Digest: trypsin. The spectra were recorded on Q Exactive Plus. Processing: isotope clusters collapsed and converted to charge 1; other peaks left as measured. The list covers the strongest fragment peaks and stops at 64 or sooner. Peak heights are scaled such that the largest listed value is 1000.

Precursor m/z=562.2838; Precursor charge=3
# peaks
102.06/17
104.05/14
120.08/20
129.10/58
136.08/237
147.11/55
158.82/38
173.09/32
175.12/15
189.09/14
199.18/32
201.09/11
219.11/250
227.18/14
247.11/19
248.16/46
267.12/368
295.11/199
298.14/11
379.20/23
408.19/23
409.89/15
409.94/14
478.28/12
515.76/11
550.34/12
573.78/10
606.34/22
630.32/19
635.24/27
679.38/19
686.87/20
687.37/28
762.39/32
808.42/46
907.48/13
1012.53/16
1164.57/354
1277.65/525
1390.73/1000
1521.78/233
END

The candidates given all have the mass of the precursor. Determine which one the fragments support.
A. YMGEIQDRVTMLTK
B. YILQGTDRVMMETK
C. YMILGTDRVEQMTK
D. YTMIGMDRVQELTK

Pick C, YMILGTDRVEQMTK. Matched ions (b and y): 5 for A, 3 for B, 9 for C and 3 for D.

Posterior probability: 0.99
Peak annotations:
mz,ion
102.06,immonium E
104.05,immonium M
129.10,y1-H2O
136.08,immonium Y
147.11,y1
199.18,int IL-CO
227.18,int IL
248.16,y2
267.12,a2
295.11,b2
379.20,y3
408.19,b3
573.78,y10-H2O++
630.32,y11-H2O++
686.87,y12-H2O++
1164.57,y10
1277.65,y11
1390.73,y12
1521.78,y13